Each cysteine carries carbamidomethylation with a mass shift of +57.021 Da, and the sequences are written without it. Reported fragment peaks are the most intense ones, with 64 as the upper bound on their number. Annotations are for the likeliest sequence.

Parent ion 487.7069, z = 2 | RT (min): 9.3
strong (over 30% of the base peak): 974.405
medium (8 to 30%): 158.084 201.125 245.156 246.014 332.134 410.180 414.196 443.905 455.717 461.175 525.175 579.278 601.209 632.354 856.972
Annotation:
- y_5, 579.28
- b_4, 525.18
- b_3-CH4SO, 332.13
- b_4-CH4SO, 461.18
- prec, 974.41
What it could be:
#1 [Gln->pyro-Glu]-QM[Oxidation]HEM[Oxidation]GVK, strong
Monoisotopic mass: 973.3997 Da
Error: -0.5 ppm
Matched intensity: 56%
Neutral mass: 973.399 Da
Residues whose order the peaks leave open: Q1-H3, M5-K8

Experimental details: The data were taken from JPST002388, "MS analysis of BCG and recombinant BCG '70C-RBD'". The study checks expression of a recombinant fusion protein (MPB70 C-terminal region with the SARS-CoV-2 spike receptor-binding domain) in Mycobacterium bovis BCG. Culture filtrate and cell lysate of parental BCG and recombinant BCG 70C-RBD were separated by SDS-PAGE, and bands near 40 and 60 kDa were analysed by LC-MS/MS. Experimental condition: organism: Mycobacterium bovis BCG; medium: Sauton medium; extract: SDS-PAGE gel band, in-gel trypsin digest. The digest was prepared with trypsin. Instrument used: TripleTOF 5600.